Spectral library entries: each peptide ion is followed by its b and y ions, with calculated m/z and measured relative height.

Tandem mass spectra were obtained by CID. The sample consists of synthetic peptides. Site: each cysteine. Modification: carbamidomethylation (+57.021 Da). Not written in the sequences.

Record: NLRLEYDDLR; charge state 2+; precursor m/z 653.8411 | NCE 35
228.134	1	b2
288.203	57	y2
341.164	1	y5^2+
384.235	1	b3
395.216	1	b6^2+
403.230	8	y3
405.685	1	y6^2+
452.730	1	b7^2+
462.227	1	y7^2+
497.319	1	b4
510.243	1	b8^2+
518.257	1	y4
540.278	1	y8^2+
566.785	1	b9^2+
596.820	2	y9^2+
626.362	6	b5
681.320	4	y5
789.425	1	b6
810.363	2	y6
904.452	16	b7
923.447	3	y7
1019.479	100	b8
1079.548	1	y8
1132.563	2	b9

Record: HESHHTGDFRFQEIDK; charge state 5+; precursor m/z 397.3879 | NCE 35
131.574	1	y2^2+
134.058	1	b2^2+
147.113	6	y1
188.116	2	y3^2+
210.091	1	b5^3+
243.774	4	b6^3+
246.104	1	b4^2+
252.637	1	y4^2+
262.140	31	y2
262.781	6	b7^3+
267.109	2	b2
301.123	15	b8^3+
312.503	1	y7^3+
314.633	6	b5^2+
316.666	1	y5^2+
350.146	2	b9^3+
361.526	13	y8^3+
365.157	1	b6^2+
375.224	25	y3
402.180	6	b10^3+
418.875	1	y10^3+
451.181	41	b8^2+
451.202	41	b11^3+
452.558	5	y11^3+
468.251	4	y7^2+
491.200	2	b4
493.889	63	b12^3+
498.244	1	y12^3+
504.266	5	y4
524.715	1	b9^2+
536.903	100	b13^3+
541.785	7	y8^2+
543.930	1	y13^3+
599.299	3	y9^2+
628.259	1	b5
632.325	1	y5
676.300	1	b11^2+
746.863	1	y12^2+
779.393	1	y6
804.851	1	b13^2+

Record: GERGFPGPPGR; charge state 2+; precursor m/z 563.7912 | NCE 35
175.119	5	y1
187.071	1	b2
232.140	1	y2
242.137	1	y5^2+
274.135	1	b5^2+
290.664	2	y6^2+
329.193	4	y3
343.172	14	b3
351.172	2	b7^2+
364.198	1	y7^2+
399.698	11	b8^2+
400.194	11	b4
426.246	13	y4
448.225	3	b9^2+
470.759	100	y9^2+
476.735	2	b10^2+
483.267	10	y5
535.281	6	y10^2+
547.262	45	b5
580.320	89	y6
644.315	6	b6
701.337	31	b7
727.389	10	y7
784.410	48	y8
798.389	8	b8
895.442	1	b9
940.511	1	y9
952.464	14	b10

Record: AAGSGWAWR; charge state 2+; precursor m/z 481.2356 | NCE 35
143.081	10	b2
175.119	9	y1
200.103	7	b3
287.135	17	b4
309.661	1	y4^2+
338.172	3	y5^2+
344.156	11	b5
361.198	31	y2
381.688	2	y6^2+
410.198	54	y7^2+
432.235	57	y3
445.717	19	y8^2+
530.236	17	b6
601.273	11	b7
618.315	37	y4
675.336	72	y5
762.368	20	y6
787.352	8	b8
819.390	100	y7
890.427	2	y8

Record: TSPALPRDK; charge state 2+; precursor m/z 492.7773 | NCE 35
147.113	1	y1
189.087	2	b2
258.150	1	y4^2+
262.140	1	y2
286.140	1	b3
314.692	1	y5^2+
350.211	1	y6^2+
357.177	1	b4
398.737	100	y7^2+
418.241	1	y3
419.725	1	b8^2+
442.253	4	y8^2+
470.261	3	b5
515.294	11	y4
567.314	1	b6
628.378	3	y5
699.415	2	y6
723.415	1	b7
796.468	7	y7
838.442	1	b8
883.500	1	y8

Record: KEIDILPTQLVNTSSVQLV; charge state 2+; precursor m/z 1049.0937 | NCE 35
359.229	3	y3
371.229	5	b3
458.297	1	y4
486.256	5	b4
545.329	1	y5
576.337	1	b10^2+
599.340	24	b5
632.361	2	y6
712.424	100	b6
733.409	3	y7
733.417	3	b13^2+
776.933	1	b14^2+
809.477	2	b7
820.449	4	b15^2+
847.452	15	y8
869.983	3	b16^2+
910.524	8	b8
934.012	25	b17^2+
946.520	9	y9
990.554	48	b18^2+
1038.583	10	b9
1059.604	1	y10
1151.667	16	b10
1187.663	3	y11
1250.735	39	b11
1288.711	1	y12
1364.778	8	b12
1385.763	82	y13
1465.826	8	b13
1498.848	18	y14
1552.858	4	b14
1611.932	1	y15
1639.890	2	b15
1726.958	1	y16
1738.958	16	b16
1840.043	1	y17
1867.017	1	b17

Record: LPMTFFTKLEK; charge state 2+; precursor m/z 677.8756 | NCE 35
211.144	2	b2
276.155	2	y2
342.185	2	b3
383.229	1	y6^2+
389.239	6	y3
443.232	3	b4
456.763	1	y7^2+
483.760	1	b8^2+
507.287	3	y8^2+
517.334	3	y4
540.302	1	b9^2+
572.807	12	y9^2+
590.301	4	b5
604.823	4	b10^2+
618.382	7	y5
621.334	100	y10^2+
737.369	2	b6
765.451	17	y6
838.417	2	b7
912.519	17	y7
966.512	4	b8
1013.567	24	y8
1079.596	4	b9
1144.607	17	y9
1208.638	10	b10
1241.660	2	y10

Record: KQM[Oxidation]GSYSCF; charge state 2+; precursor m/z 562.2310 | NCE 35
166.086	16	y1
257.161	7	b2
326.117	66	y2
356.160	2	b6^2+
399.676	14	b7^2+
404.196	16	b3
413.149	60	y3
479.691	66	b8^2+
548.250	44	b5
576.212	22	y4
663.244	6	y5
711.313	100	b6
720.266	18	y6
798.345	69	b7
867.301	18	y7
958.376	84	b8
995.360	2	y8

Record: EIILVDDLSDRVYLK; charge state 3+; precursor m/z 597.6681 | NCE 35
212.134	1	y3^2+
243.134	5	b2
260.197	1	y2
356.218	2	b3
397.232	5	y6^2+
423.260	6	y3
440.748	2	y7^2+
469.302	2	b4
497.290	3	y8^2+
522.329	5	y4
612.317	100	y10^2+
635.338	3	b11^2+
661.851	89	y11^2+
678.430	2	y5
683.397	2	b6
718.393	59	y12^2+
766.404	3	b13^2+
774.935	29	y13^2+
793.457	1	y6
798.424	3	b7
822.946	3	b14^2+
831.477	1	y14^2+
880.489	1	y7
911.508	1	b8
993.573	1	y8
998.540	1	b9
1108.600	1	y9
1113.567	1	b10

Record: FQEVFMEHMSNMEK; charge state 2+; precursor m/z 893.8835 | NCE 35
276.134	8	b2
276.155	8	y2
405.177	11	b3
407.196	2	y3
503.210	1	y8^2+
504.245	8	b4
521.239	6	y4
568.730	1	y9^2+
590.252	2	b9^2+
608.271	13	y5
642.265	4	y10^2+
651.314	3	b5
690.789	2	b11^2+
691.799	5	y11^2+
739.311	17	y6
756.309	19	b12^2+
756.320	19	y12^2+
782.354	4	b6
820.349	6	y13^2+
820.831	6	b13^2+
876.370	100	y7
911.397	2	b7
1005.413	26	y8
1048.456	11	b8
1136.453	34	y9
1179.496	13	b9
1266.528	10	b10
1283.522	54	y10
1380.571	4	b11
1382.590	16	y11
1511.612	22	b12
1511.633	22	y12
1639.691	1	y13
1640.654	9	b13

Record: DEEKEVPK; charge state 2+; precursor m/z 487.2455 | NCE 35
147.113	16	y1
244.166	59	y2
245.077	31	b2
251.611	4	b4^2+
300.689	3	y5^2+
316.132	5	b5^2+
343.234	23	y3
365.211	26	y6^2+
374.119	16	b3
414.193	17	b7^2+
429.732	48	y7^2+
472.277	100	y4
502.214	16	b4
600.372	43	y5
631.257	23	b5
729.414	38	y6
730.325	88	b6
827.378	13	b7
858.457	1	y7